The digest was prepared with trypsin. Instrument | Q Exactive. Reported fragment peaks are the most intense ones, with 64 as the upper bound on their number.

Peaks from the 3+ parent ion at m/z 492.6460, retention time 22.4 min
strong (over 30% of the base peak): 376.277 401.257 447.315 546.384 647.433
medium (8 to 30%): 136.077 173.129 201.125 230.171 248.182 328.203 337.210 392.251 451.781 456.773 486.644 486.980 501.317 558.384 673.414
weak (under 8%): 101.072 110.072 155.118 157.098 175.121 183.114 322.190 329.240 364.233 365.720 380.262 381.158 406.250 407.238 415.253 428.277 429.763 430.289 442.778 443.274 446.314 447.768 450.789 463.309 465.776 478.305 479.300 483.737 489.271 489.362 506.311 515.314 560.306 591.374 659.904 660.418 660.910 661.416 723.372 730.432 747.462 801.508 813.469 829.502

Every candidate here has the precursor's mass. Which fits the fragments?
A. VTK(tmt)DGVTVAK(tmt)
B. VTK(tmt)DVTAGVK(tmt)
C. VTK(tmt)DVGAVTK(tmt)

Option A, VTK(tmt)DGVTVAK(tmt).

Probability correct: 0.99
Fragment ions: {"int GV": 157.098, "a2": 173.129, "b2-H2O": 183.114, "b2": 201.125, "tag ion": 230.171, "b4-H2O++": 328.203, "b4++": 337.210, "b5++": 365.720, "y1": 376.277, "b6-H2O++": 406.250, "b6++": 415.253, "y2-NH3": 430.289, "y2": 447.315, "b7-H2O++": 456.773, "b7++": 465.776, "precursor-H2O+++": 486.644, "precursor-H2O+++ M+1": 486.980, "b8-H2O++": 506.311, "b8++": 515.314, "y3": 546.384, "b3": 558.384, "y4": 647.433, "b4": 673.414, "b5": 730.432, "a6": 801.508, "b6": 829.502}